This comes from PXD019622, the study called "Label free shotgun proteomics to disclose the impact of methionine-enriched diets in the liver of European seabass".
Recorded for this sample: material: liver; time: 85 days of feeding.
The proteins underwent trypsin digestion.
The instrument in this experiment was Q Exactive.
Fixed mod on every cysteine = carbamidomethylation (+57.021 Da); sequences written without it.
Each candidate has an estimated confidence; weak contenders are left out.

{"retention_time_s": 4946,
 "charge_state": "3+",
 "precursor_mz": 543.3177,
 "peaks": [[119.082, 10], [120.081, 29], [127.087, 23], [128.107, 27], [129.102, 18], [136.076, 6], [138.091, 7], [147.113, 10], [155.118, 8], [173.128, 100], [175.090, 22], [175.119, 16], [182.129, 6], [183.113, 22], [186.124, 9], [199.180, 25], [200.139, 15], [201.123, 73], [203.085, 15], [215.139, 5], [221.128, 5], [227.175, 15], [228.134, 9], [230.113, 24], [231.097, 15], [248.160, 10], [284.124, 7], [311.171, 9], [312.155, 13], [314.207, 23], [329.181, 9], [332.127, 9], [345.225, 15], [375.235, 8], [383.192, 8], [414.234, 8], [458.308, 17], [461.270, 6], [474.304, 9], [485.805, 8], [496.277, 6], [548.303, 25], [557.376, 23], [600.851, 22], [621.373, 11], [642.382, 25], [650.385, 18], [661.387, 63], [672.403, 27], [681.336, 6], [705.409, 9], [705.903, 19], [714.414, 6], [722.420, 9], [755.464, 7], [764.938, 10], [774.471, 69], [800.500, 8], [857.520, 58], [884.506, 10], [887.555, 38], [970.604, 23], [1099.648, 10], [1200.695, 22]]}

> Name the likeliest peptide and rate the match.
VTQVTEIGKDVIGLR
Est. probability: 0.99
Other contenders: none

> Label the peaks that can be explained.
mz,ion
173.128,a2
175.119,y1
183.113,b2-H2O
186.124,int. GK
200.139,int. QV-CO
201.123,b2
228.134,int. QV
230.113,int. TQ
231.097,int. TE
311.171,b3-H2O
312.155,b3-NH3
329.181,b3
345.225,y3
414.234,int. IGKD
458.308,y4
485.805,y9^2
557.376,y5
600.851,y11^2
650.385,y12^2
672.403,y6
705.409,y13-H2O^2
705.903,y13-NH3^2
714.414,y13^2
764.938,y14^2
800.500,y7
857.520,y8
970.604,y9
1099.648,y10
1200.695,y11
Probably mixed in: AMELPADVIK, 2+, precursor 543.80. Ions: y1 147.113, b2 203.085, b3 332.127, y6 642.382, y7 755.464, y8 884.506